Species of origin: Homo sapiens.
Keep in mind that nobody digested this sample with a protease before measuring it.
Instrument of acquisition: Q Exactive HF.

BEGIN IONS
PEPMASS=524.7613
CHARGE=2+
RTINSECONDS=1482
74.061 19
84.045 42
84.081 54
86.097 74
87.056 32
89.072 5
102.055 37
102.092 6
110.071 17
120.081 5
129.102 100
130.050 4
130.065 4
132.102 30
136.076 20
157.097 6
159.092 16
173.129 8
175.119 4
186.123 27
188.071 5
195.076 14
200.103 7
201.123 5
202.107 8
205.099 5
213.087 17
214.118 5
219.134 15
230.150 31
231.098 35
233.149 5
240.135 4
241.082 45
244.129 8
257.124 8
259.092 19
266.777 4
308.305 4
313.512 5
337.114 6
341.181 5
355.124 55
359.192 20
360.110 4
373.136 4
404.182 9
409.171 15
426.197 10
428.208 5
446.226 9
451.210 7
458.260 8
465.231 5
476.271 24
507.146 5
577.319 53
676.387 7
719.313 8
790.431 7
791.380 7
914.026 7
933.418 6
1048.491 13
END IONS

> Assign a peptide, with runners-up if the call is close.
{"EENVTKESI": "99%"}

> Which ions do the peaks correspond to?
immonium L/I 86.097; b3-H2O 355.124; immonium K-NH3 84.081; y5 577.319; b2-H2O 241.082; immonium E-H2O 84.045; a1 102.055; a2 231.098; immonium N 87.056; y1 132.102; y4 476.271; int TKE 359.192; immonium T 74.061; b2 259.092; y2 219.134; int TKES 446.226; y4-H2O 458.260; y6 676.387; y7 790.431; y2-H2O 201.123; int TKE-H2O 341.181; b3 373.136

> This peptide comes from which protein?
Calmin (CLMN, Q96JQ2), residues 852 to 860.

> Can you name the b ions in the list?
b2 and b3.

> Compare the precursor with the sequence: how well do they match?
That is an error of -0.4 ppm, since the calculated m/z is 524.7615.